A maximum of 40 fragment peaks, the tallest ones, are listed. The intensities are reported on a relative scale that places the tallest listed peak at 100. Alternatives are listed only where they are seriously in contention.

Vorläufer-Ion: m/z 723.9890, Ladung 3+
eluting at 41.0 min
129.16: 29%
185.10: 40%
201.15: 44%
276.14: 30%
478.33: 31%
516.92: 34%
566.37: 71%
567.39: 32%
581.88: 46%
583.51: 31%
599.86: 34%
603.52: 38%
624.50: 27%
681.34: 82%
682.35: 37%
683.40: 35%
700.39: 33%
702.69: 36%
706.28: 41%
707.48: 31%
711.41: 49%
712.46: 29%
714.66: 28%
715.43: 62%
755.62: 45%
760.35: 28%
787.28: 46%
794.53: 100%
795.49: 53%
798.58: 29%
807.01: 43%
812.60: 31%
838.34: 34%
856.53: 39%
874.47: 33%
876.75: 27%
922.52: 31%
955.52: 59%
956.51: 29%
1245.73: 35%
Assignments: y(5) (566.37), y(6) +D (681.34), y(7) +I (794.53), y(8) +Q (922.52), b(6) (700.39), b(7) +S (787.28), b(8) +S (874.47), b(11)++ +VM[Oxidation]Q (624.50), y(1)-H2O (129.16), b(9)-H2O++ (478.33), y(5) isotope (567.39), y(6) isotope (682.35), y(7) isotope (795.49)
Likeliest peptide: NFHTEASSVM[Oxidation]QQIDTC[Carbamidomethyl]SAK - very likely, 90%
Modifications: oxidation on M10 and carbamidomethylation on C16
Elemental formula: C88H140N26O34S2
Monoisotopic mass: 2168.9467 Da
Species: Toxoplasma gondii
Residues whose order the peaks leave open: N1-A6, V9-Q11, T15-K19

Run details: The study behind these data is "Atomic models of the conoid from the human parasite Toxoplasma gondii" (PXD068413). The sample was obtained from Toxoplasma gondii. Cryo-EM structures of the Toxoplasma gondii conoid complexes were determined and conoid proteins identified. Proteomics of isolated conoid preparations (gel-separated, pooled sections) supported protein identification; a single run is deposited. The proteins underwent trypsin digestion. Instrument used: Orbitrap Eclipse. Fragments were measured at unit resolution, so match them within 0.5 m/z.